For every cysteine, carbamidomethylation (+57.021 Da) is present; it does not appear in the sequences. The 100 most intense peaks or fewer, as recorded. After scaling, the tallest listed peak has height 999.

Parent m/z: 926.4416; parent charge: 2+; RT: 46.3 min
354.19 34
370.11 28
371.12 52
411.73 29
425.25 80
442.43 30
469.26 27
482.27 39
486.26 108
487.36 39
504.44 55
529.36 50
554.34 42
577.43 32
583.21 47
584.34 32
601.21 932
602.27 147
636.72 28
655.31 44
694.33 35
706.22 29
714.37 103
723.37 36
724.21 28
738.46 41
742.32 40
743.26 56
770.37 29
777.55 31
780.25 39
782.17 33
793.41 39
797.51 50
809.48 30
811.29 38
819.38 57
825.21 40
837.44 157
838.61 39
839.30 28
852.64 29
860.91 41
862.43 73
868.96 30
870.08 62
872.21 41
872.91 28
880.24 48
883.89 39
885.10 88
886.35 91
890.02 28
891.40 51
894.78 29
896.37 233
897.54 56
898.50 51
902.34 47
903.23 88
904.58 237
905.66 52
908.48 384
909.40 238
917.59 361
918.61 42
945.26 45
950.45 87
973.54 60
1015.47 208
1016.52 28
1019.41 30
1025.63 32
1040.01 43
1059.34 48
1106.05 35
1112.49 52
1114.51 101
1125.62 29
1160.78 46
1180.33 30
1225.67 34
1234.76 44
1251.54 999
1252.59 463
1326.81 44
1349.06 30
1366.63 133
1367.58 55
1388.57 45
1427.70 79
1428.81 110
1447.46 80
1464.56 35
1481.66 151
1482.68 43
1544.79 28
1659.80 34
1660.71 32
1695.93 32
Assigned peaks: b(3)-NH3 at 354.19; y(3) at 425.25; b(4)-NH3 at 469.26; b(4) at 486.26; b(4) iso1 at 487.36; y(4) at 554.34; b(5)-H2O at 583.21; b(5) at 601.21; b(5) iso1 at 602.27; y(5) at 655.31; b(12) 2+ at 714.37; b(6) at 738.46; y(6) at 742.32; a(7) at 809.48; b(7) at 837.44; b(7) iso1 at 838.61; y(7) at 902.34; precursor-H2O 2+ at 917.59; b(8) at 950.45; y(8) at 1015.47; y(8) iso1 at 1016.52; y(9) at 1114.51; y(10) at 1251.54; y(10) iso1 at 1252.59; y(11) at 1366.63; y(11) iso1 at 1367.58; b(12) at 1427.70; y(12) at 1481.66; y(12) iso1 at 1482.68; b(14)-H2O at 1659.80
Leading candidate: ITRDDHVICSTEYSR
ID confidence: very strong
Other candidates: none found
PTMs: only the fixed ones; Elemental formula: C76H122N24O28S; Calculated mass: 1850.8581 Da; Backbone bonds with an ion: 10 of 14; Precursor neutral mass: 1850.869 Da; Order not shown by the fragments: I1-R3, Y13-R15

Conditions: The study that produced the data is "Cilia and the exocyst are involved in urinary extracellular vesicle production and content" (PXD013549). Origin (species): Canis lupus familiaris. Sample details: strain: MDCK; material: extracellular vesicles from conditioned medium; medium: MEM with 5% exosome-depleted FBS; extract: ultracentrifugation pellet, tryptic digest. Digestion enzyme: trypsin. Tandem mass spectra were obtained on LTQ Orbitrap Elite. Fragment masses are of low resolution, good to about 0.5 m/z.